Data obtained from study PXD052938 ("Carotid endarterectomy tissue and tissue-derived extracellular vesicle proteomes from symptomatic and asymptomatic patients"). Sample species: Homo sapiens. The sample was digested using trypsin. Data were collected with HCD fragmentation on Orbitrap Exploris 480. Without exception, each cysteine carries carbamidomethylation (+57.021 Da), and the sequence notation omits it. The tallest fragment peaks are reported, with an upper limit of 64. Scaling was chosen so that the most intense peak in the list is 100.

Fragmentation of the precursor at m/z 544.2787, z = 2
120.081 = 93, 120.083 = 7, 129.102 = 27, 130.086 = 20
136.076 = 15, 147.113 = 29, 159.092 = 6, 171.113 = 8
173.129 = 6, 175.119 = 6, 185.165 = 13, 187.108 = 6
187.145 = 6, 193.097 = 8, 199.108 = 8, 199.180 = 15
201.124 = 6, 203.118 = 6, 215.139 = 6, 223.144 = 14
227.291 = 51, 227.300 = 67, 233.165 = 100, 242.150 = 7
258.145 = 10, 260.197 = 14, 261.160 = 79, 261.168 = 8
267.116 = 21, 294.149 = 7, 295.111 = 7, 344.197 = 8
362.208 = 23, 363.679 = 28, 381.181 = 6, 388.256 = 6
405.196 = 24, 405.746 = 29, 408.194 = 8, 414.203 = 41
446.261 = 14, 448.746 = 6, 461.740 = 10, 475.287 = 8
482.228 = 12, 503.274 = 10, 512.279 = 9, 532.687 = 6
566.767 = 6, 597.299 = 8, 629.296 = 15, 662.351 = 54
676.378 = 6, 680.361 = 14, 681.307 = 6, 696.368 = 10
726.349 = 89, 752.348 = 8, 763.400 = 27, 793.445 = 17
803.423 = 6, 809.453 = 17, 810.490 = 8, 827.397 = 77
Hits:
1) FLTPFTSM[+15.9949]K (near certain)
Modifications: oxidation on M8
Calculated mass: 1086.5420 Da
Matched intensity: 63%
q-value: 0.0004
Measured neutral mass: 1086.543 Da
Marked peaks:
120.081 = 93 [imm. F], 120.083 = 7 [?], 129.102 = 27 [y1-H2O+], 130.086 = 20 [y1-NH3+]
136.076 = 15 [?], 147.113 = 29 [y1+], 159.092 = 6 [?], 171.113 = 8 [internal TP-CO]
173.129 = 6 [?], 175.119 = 6 [?], 185.165 = 13 [?], 187.108 = 6 [?]
187.145 = 6 [internal LT-CO], 193.097 = 8 [?], 199.108 = 8 [internal TP], 199.180 = 15 [?]
201.124 = 6 [?], 203.118 = 6 [?], 215.139 = 6 [internal LT], 223.144 = 14 [?]
227.291 = 51 [?], 227.300 = 67 [?], 233.165 = 100 [a2+], 242.150 = 7 [?]
258.145 = 10 [?], 260.197 = 14 [?], 261.160 = 79 [b2+], 261.168 = 8 [?]
267.116 = 21 [?], 294.149 = 7 [y2+], 295.111 = 7 [?], 344.197 = 8 [b3-H2O+]
362.208 = 23 [b3+], 363.679 = 28 [y6++], 381.181 = 6 [y3+], 388.256 = 6 [?]
405.196 = 24 [y7-H2O++], 405.746 = 29 [?], 408.194 = 8 [?], 414.203 = 41 [y7++]
446.261 = 14 [?], 448.746 = 6 [?], 461.740 = 10 [y8-H2O++], 475.287 = 8 [?]
482.228 = 12 [y4+], 503.274 = 10 [?], 512.279 = 9 [prec-CH4SO++], 532.687 = 6 [?]
566.767 = 6 [?], 597.299 = 8 [?], 629.296 = 15 [y5+], 662.351 = 54 [y6-CH4SO+]
676.378 = 6 [?], 680.361 = 14 [?], 681.307 = 6 [?], 696.368 = 10 [?]
726.349 = 89 [y6+], 752.348 = 8 [?], 763.400 = 27 [y7-CH4SO+], 793.445 = 17 [?]
803.423 = 6 [?], 809.453 = 17 [?], 810.490 = 8 [?], 827.397 = 77 [y7+]